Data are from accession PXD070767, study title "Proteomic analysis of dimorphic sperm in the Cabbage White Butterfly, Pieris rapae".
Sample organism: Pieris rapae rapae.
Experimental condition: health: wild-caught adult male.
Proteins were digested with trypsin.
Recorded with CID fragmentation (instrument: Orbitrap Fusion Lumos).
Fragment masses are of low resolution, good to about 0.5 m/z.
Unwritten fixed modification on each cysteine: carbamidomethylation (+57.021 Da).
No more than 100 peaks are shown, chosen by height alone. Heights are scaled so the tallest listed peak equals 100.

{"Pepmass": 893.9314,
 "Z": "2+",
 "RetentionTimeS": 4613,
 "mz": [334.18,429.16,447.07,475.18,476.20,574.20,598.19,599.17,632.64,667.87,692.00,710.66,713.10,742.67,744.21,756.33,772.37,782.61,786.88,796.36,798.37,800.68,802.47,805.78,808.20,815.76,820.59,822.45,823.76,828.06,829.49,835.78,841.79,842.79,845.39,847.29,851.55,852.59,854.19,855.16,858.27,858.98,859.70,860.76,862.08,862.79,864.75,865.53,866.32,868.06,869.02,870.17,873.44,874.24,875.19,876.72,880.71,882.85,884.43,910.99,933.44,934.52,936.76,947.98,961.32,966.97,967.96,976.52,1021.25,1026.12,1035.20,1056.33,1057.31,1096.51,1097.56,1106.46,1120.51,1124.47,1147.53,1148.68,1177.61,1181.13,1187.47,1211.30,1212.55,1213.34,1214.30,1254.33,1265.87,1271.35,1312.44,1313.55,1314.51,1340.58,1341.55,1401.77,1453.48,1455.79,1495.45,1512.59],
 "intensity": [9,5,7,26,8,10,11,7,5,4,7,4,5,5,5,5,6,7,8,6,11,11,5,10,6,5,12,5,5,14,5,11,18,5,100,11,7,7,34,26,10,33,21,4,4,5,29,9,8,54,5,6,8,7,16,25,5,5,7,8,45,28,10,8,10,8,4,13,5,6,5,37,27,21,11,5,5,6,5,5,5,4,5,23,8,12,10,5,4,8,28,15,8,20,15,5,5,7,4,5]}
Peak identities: 475.18 (y4); 574.20 (y5); 933.44 (y8); 1096.51 (y9); 1340.58 (y11); 447.07 (b4); 854.19 (b7); 1213.34 (b10); 1312.44 (b11); 1512.59 (b13); 429.16 (b4-H2O); 476.20 (y4 13C); 934.52 (y8 13C); 1097.56 (y9 13C); 1214.30 (b10 13C); 1313.55 (b11 13C); 1341.55 (y11 13C)
Top hit: DAM[Oxidation]IEDYPYVVSIQK
Probability: 0.99
Modified residues: oxidation on M3
Molecular formula: C80H123N17O27S
Calculated monoisotopic mass: 1785.8495 Da
Measured neutral mass: 1785.848 Da
Order not fixed by the main ion series: D1-I4, E5-D6, P8-V10, S12-I13, Q14-K15